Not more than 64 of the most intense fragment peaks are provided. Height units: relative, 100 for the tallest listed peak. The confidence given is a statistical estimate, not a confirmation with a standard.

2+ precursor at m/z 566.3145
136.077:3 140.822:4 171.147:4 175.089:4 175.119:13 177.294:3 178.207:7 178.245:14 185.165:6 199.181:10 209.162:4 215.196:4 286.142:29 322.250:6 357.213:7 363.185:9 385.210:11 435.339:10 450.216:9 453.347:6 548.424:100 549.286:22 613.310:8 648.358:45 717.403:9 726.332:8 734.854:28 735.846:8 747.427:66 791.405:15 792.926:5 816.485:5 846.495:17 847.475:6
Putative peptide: GDLVVVVSGMR
Estimated confidence: near certain
Cleavages seen: 7 of 10 | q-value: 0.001
Matched peaks:
y1: 175.119
b3: 286.142
y3: 363.185
b4: 385.210
y4: 450.216
y5: 549.286
y6: 648.358
y7: 747.427
y8: 846.495

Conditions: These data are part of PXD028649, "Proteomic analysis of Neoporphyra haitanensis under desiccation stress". Biological source: Pyropia haitanensis. Sample conditions: material: thalli; treatment: desiccation to 5% relative water content. The protein sample was treated with trypsin for digestion. Run on Orbitrap Fusion Lumos, fragmented with HCD.